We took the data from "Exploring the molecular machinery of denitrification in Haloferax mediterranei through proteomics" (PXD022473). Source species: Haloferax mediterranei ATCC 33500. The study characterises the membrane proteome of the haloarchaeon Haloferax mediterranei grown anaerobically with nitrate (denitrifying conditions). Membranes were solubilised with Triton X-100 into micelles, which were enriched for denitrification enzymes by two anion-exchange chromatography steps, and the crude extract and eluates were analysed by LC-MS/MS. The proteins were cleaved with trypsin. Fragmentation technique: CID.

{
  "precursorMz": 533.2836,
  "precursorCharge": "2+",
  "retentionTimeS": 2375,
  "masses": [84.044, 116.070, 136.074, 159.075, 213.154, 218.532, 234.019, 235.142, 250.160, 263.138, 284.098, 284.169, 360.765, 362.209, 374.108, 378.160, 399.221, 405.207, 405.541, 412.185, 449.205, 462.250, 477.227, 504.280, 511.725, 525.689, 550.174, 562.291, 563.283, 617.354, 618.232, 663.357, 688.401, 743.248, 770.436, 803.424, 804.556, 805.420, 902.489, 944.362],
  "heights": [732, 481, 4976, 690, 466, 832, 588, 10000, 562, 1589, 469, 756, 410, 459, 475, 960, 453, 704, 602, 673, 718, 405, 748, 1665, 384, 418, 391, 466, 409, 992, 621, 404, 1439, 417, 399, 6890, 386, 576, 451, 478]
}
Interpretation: YVDAIVTER
Conf.: 0.99
Modified residues: none
Elemental formula: C47H76N12O16
Monoisotopic mass: 1064.5502 Da
Matched intensity: 70%
Backbone bonds with an ion: 6 of 8
From protein: Ribose 1,5-bisphosphate isomerase (HFX_0963, I3R372)
Position in protein: 282-290
Organism: Haloferax mediterranei
Residues whose order the peaks leave open: T7-R9
Fragment assignments:
ion	m/z
y3	405.207
y4	504.280
y5	617.354
y6	688.401
y7	803.424
y8	902.489
b2	263.138
b3	378.160
b4	449.205
b5	562.291
a2	235.142
internal VDAI	399.221
Imm-E-H2O	84.044
Imm-Y	136.074